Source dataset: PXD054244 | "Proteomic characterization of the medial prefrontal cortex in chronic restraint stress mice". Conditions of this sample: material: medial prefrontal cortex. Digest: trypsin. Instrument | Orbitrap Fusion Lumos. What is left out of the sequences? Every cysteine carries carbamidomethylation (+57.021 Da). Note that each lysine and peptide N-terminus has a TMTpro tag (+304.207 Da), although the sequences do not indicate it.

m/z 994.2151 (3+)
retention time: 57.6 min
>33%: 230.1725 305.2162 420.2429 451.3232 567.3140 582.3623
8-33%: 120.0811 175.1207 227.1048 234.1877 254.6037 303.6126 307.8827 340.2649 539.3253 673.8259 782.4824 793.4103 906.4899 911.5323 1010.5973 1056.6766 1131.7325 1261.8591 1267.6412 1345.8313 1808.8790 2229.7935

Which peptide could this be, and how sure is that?
DFPELTMEVDGKVESIMK
Certainty: secure

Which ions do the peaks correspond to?
b1+ at 420.2429; y1+ at 451.3232; b2+ at 567.3140; y2+ at 582.3623; cleaved tag at 305.2162; b4+ at 793.4103; internal PE at 227.1048; F immonium at 120.0811; b5+ at 906.4899; y4+ at 782.4824; y5+ at 911.5323; a2+ at 539.3253; y6+ at 1010.5973; b8+ at 1267.6412

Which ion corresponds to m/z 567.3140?
m/z 567.3140 = b2+; the first 2 residues (DF), charge 1+.

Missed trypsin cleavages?
1 found, after K12.

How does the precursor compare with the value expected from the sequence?
The calculated m/z is 994.2112, so the error is +3.9 ppm.